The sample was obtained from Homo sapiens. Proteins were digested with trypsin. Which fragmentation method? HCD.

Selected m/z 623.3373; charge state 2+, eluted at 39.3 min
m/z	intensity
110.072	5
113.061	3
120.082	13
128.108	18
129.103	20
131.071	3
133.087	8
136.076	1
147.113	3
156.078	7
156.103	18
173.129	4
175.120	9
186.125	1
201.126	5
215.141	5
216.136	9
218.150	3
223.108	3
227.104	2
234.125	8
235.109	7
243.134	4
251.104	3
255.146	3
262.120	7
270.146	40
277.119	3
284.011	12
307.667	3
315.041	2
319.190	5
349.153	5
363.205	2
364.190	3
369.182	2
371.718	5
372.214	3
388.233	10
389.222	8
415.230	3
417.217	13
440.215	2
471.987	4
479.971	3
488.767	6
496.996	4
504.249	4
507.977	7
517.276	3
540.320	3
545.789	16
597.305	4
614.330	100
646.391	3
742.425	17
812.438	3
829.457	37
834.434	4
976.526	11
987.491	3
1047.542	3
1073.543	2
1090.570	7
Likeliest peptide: [Acetyl]-INFSKPEAAAR (confidence 0.99)
Elemental formula: C55H88N16O17
Monoisotopic mass: 1244.6513 Da
Mass error: +7.0 ppm
Matched intensity: 73%
Bond coverage: 8 of 10
Source protein: Calcipressin-3 (RCAN3, Q9UKA8)
Residues: 92-102
Precursor neutral mass: 1244.660 Da
Residues the ladder does not order: none
Explained peaks: imm. F = 120.08, a1+ = 128.11, b1+ = 156.10, y1+ = 175.12, int. SK = 216.14, int. PE = 227.10, int. NF-CO = 234.13, int. FS = 235.11, int. NF = 262.12, b2+ = 270.15, y6++ = 307.67, int. NFS = 349.15, y7-NH3++ = 363.21, int. PEAA = 369.18, y7++ = 371.72, y4+ = 388.23, a3+ = 389.22, y8++ = 415.23, b3+ = 417.22, int. PEAAA = 440.22, y9++ = 488.77, b4+ = 504.25, y5+ = 517.28, y10++ = 545.79, y6-NH3+ = 597.31, y6+ = 614.33, y7+ = 742.43, y8-NH3+ = 812.44, y8+ = 829.46, y9+ = 976.53, y10-NH3+ = 1073.54, y10+ = 1090.57